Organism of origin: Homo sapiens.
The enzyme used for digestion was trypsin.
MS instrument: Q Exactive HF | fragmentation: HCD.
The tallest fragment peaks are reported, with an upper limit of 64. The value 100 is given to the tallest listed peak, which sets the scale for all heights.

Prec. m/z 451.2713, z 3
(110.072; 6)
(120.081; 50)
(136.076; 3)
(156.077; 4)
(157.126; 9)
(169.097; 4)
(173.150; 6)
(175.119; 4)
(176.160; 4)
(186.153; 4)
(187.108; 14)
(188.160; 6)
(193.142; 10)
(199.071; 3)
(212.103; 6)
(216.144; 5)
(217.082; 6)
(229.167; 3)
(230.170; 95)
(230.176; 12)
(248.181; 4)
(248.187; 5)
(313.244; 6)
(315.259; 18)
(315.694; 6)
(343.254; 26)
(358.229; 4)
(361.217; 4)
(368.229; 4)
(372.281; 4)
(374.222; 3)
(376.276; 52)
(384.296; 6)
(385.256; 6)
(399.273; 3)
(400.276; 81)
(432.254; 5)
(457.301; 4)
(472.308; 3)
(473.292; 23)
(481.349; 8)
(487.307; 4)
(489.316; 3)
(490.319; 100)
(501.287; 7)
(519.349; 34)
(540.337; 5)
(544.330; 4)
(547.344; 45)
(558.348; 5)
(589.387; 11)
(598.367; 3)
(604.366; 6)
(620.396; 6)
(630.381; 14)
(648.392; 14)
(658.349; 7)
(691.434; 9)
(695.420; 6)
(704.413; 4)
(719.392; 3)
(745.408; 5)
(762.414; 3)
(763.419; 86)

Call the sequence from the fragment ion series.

Precursor (3+) at m/z 451.2713: neutral mass 1350.792 Da.

y ions in order from the C-terminus, measured from water plus a proton (19.018):
y1 376.276: +357.258 = K(+229.16)
y2 490.319: +114.043 = N
y3 589.387: +99.068 = V
y4 704.413: +115.026 = D
Intact peptide (MH+) less the final y ion: 647.39 = a gap of unknown composition

b ladder (N-terminus first), start = proton (1.007):
b1 343.254: +342.247 = L/I with the terminal +229.16
b2 400.276: +57.022 = G
b3 547.344: +147.068 = F
b4 648.392: +101.048 = T
b5 763.419: +115.027 = D
MH+ minus water minus the last b ion: 570.37 = a gap of unknown composition

The matched peptide is [TMT6plex]-LGFTDVNK[TMT6plex], calculated mass 1350.791 Da. The steps do not tell L from I, so the letters chosen there are not shown by the ladders.

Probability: 99%
Interpreted peaks:
ion	m/z
imm(F)	120.081
TD-H2O internal	199.071
TD internal	217.082
tag ion	230.170
a1	315.259
b1	343.254
a2	372.281
y1	376.276
b2	400.276
y2-H2O	472.308
y2-NH3	473.292
y2	490.319
a3	519.349
b3	547.344
y3	589.387
a4	620.396
b4-H2O	630.381
b4	648.392
y4	704.413
b5-H2O	745.408
b5	763.419